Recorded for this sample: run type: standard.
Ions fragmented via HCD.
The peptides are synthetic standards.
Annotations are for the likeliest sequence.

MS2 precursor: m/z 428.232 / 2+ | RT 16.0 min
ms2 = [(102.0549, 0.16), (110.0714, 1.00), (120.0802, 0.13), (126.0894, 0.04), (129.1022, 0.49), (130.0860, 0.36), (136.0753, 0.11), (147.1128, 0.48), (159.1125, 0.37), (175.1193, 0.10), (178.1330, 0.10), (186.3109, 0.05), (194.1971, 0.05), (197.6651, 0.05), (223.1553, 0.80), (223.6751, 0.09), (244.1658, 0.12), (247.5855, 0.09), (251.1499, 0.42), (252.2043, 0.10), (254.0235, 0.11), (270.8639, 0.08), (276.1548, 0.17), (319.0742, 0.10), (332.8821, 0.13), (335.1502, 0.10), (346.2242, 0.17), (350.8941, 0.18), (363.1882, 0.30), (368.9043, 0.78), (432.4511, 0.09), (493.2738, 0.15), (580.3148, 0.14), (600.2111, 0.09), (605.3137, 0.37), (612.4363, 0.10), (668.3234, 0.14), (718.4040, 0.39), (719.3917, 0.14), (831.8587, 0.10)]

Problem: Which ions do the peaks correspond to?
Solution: {"y(1) +K": 147.1128, "y(2) +E": 276.1548, "y(3) +S": 363.1882, "y(5) +LE": 605.3137, "y(6) +I": 718.4040, "b(2) +HI": 251.1499, "b(4) +LE": 493.2738, "b(5) +S": 580.3148, "y(1)-H2O": 129.1022, "y(1)-NH3": 130.0860, "b(3)-H2O": 346.2242, "a(2)": 223.1553, "immonium E": 102.0549, "immonium H": 110.0714}

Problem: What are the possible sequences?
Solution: {"HILESEK": "very strong, 98%"}